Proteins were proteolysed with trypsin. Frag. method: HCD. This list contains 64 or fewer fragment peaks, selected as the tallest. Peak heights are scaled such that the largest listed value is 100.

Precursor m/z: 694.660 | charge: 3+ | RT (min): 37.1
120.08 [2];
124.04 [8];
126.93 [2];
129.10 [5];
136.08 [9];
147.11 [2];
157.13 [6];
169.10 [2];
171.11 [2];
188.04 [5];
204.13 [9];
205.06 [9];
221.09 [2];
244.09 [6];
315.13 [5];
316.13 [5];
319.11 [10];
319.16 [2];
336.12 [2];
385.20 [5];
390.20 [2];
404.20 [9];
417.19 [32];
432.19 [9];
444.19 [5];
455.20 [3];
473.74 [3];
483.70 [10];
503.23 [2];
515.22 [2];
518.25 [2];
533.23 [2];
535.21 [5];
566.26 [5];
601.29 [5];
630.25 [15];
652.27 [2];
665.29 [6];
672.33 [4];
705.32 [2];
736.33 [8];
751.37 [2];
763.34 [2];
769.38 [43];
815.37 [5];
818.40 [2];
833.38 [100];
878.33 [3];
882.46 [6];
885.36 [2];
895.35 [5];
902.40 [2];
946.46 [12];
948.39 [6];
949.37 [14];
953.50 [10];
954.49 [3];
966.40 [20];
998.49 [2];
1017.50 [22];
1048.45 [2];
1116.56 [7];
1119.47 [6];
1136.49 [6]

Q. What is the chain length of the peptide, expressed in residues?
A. The peptide is 20 residues long.

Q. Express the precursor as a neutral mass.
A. The calculation (m/z − 1.00728) × 3 returns 2080.958 Da.

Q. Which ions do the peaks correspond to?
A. {"129.10": "y1-18", "136.08": "Imm-Y", "147.11": "y1", "169.10": "internal-PA", "171.11": "internal-LG", "204.13": "y2", "205.06": "b2", "221.09": "internal-GY", "244.09": "internal-DQ", "315.13": "internal-DQA", "316.13": "internal-PAM[Oxidation]", "319.11": "b3", "319.16": "y3", "336.12": "internal-GYD", "385.20": "y8-64^2+", "390.20": "y4", "404.20": "a4", "417.19": "y8^2+", "432.19": "b4", "444.19": "internal-PAM[Oxidation]Q", "473.74": "y9^2+", "515.22": "internal-PAM[Oxidation]QA", "518.25": "y5", "601.29": "y6-64", "630.25": "internal-PAM[Oxidation]QAD", "652.27": "b6", "665.29": "y6", "672.33": "y7-64", "736.33": "y7", "769.38": "y8-64", "815.37": "y8-18", "833.38": "y8", "878.33": "b8-17", "895.35": "b8", "902.40": "b9-64", "946.46": "y9", "948.39": "b9-18", "949.37": "b9-17", "953.50": "y10-64", "966.40": "b9", "1017.50": "y10", "1048.45": "b10-17", "1116.56": "y11", "1119.47": "b11-17", "1136.49": "b11"}

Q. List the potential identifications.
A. GM[Oxidation]NLGYDQAVALPAM[Oxidation]QADGK
P(correct): 99%

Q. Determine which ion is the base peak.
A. The ion y8 gives the peak at m/z 833.38; it corresponds to the last 8 residues (PAMQADGK), charge 1+.

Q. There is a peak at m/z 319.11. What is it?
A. The ion observed at m/z 319.11 is b3. It represents the first 3 residues (GMN), charge 1+.